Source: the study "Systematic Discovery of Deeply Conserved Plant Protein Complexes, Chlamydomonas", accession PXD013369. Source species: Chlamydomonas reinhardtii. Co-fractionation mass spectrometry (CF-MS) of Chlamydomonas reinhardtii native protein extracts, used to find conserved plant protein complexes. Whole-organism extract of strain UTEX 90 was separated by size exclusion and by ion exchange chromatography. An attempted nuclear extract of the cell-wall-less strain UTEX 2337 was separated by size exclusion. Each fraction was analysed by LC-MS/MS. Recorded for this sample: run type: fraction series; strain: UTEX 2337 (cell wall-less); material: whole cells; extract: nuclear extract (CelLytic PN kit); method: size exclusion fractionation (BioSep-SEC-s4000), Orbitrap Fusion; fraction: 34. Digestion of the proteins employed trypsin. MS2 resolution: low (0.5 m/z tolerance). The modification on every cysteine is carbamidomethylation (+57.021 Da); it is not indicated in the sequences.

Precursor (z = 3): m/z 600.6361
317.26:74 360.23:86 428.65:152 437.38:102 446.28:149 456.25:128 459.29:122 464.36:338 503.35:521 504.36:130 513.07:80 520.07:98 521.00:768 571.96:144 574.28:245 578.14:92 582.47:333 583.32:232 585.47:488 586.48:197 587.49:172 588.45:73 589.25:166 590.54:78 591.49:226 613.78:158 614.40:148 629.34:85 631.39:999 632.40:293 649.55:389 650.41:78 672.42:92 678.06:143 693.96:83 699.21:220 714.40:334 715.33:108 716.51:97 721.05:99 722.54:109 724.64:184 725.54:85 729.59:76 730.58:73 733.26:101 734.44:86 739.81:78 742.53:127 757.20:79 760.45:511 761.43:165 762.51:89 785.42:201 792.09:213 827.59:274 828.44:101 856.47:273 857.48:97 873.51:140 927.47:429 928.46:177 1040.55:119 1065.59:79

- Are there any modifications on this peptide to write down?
  None to report.

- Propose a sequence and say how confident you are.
  VAEDEAVAAAIEGAGEVAK
Est. probability: 99%

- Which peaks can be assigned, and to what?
  y3 (317.26) | y9^2 (437.38) | y4 (446.28) | b10^2 (464.36) | y5 (503.35) | y5 13C (504.36) | b11^2 (521.00) | y6 (574.28) | b12^2 (585.47) | b13^2 (613.78) | y7 (631.39) | y7 13C (632.40) | b14^2 (649.55) | b15^2 (678.06) | b7 (714.40) | b7 13C (715.33) | y8 (760.45) | y8 13C (761.43) | b8 (785.42) | b17^2 (792.09) | b18^2 (827.59) | b9 (856.47) | b9 13C (857.48) | y9 (873.51) | b10 (927.47) | b10 13C (928.46) | b11 (1040.55)

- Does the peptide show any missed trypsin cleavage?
  Zero.

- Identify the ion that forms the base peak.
  Identity of m/z 631.39: y7 - the last 7 residues (GAGEVAK), charge 1+.